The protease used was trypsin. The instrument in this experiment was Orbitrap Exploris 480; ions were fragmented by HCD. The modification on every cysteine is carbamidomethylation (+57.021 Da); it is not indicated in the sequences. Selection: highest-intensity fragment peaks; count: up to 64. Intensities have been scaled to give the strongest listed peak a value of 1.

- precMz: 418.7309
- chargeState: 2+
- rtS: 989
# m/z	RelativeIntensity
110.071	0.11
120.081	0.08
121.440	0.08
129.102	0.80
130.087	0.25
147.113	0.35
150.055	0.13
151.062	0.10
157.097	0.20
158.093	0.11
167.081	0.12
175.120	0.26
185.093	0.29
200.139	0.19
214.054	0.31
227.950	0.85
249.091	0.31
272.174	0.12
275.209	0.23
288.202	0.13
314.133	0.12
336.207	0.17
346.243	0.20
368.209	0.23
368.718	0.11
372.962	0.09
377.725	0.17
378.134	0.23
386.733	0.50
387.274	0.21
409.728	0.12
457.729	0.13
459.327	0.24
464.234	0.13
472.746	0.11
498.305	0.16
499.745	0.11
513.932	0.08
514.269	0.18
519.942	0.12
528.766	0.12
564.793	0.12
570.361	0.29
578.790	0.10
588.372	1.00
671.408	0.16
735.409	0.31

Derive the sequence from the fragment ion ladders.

The neutral mass calculated from the precursor m/z 418.7309 and charge 2+ is 835.447 Da.

The y-ion series, read from the C-terminus, with a start of 19.018 (water plus a proton):
y1 147.113: +128.095 = K
y2 275.209: +128.096 = K
y3 346.243: +71.034 = A
y4 459.327: +113.084 = L/I
y5 588.372: +129.045 = E
y6 735.409: +147.037 = M(+15.99)
Gap from the last y ion to MH+: 101.05 = T

The b series is read from the N-terminus and starts from a proton (1.007):
b2 249.091: +248.084 = a gap that may be M(+15.99) + T (this step gives no order)
b3 378.134: +129.043 = E

The peptide comes out as TM(ox)ELAKK, calculated mass 835.447 Da. The mass differences alone cannot distinguish L from I.

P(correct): 0.99
Annotated peaks:
- 129.102: y1-H2O
- 130.087: y1-NH3
- 147.113: y1
- 185.093: b2-CH4SO
- 249.091: b2
- 275.209: y2
- 314.133: b3-CH4SO
- 336.207: y6-CH4SO(2+)
- 346.243: y3
- 368.209: y6(2+)
- 378.134: b3
- 386.733: prec-CH4SO(2+)
- 409.728: prec-H2O(2+)
- 459.327: y4
- 570.361: y5-H2O
- 588.372: y5
- 671.408: y6-CH4SO
- 735.409: y6